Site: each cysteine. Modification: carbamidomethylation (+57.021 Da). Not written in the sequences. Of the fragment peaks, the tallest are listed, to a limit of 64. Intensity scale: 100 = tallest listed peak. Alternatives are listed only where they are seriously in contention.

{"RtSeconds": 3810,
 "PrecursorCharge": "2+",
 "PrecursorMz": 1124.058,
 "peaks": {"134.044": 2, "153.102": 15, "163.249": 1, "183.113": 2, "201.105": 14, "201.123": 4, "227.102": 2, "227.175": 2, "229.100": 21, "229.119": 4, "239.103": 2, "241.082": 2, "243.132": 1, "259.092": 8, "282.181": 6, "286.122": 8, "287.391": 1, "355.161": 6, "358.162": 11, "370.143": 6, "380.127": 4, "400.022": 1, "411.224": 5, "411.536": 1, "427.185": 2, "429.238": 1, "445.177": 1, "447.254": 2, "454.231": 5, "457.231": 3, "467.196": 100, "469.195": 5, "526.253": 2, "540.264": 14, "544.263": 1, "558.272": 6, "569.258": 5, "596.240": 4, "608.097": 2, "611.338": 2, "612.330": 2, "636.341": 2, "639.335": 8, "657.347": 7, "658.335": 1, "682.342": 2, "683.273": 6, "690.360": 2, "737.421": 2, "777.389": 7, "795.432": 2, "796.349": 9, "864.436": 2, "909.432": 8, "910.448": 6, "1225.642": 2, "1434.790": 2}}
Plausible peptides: {"VEEVSLPEQVDIIISEPMGY": "very strong"}
PTMs: none | Theoretical neutral mass: 2246.1028 Da | Explained intensity: 71% | Residues whose order the peaks leave open: V1-E2, P7-I12, G19-Y20
Labelled peaks:
239.103: y2
370.143: y3
467.196: y4
596.240: y5
683.273: y6
796.349: y7
909.432: y8
229.119: b2
358.162: b3
457.231: b4
544.263: b5
657.347: b6
526.253: b5-H2O
639.335: b6-H2O
201.123: a2
429.238: a4
201.105: PM-CO internal
227.102: PE internal
227.175: II internal
229.100: PM internal
241.082: EE-H2O internal
259.092: EE internal
286.122: PMG internal
355.161: PEQ internal
445.177: SEPM internal
454.231: PEQV internal
569.258: PEQVD internal
682.342: PEQVDI internal

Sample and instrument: The sample originates from Homo sapiens. Fragmentation was carried out by HCD.